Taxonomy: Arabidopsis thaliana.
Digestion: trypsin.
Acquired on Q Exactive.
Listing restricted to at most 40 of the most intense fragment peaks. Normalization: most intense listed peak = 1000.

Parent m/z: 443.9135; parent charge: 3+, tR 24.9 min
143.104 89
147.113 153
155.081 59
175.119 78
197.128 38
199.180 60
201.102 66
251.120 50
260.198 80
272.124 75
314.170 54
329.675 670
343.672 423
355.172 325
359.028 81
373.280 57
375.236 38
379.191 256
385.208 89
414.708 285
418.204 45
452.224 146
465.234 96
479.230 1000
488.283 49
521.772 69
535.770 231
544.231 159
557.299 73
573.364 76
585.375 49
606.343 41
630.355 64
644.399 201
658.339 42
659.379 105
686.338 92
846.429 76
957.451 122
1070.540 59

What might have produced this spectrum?
* [-17.0265]-QSRPPHAAELLK | 99%

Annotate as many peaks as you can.
y1 at 147.11, y2 at 260.20, y3 at 373.28, y5 at 573.36, y6 at 644.40, y9++ at 488.28, b3 at 355.17, b4 at 452.22, b6 at 686.34, b6++ at 343.67, b7++ at 379.19, b8++ at 414.71, b9 at 957.45, b9++ at 479.23, b10 at 1070.54, b10++ at 535.77, a6 at 658.34, int. AAE at 272.12, int. AEL at 314.17, int. AAEL at 385.21

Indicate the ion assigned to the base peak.
The ion at m/z 479.230 is b9++, corresponding to the first 9 residues (QSRPPHAAE), charge 2+.

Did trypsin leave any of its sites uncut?
None.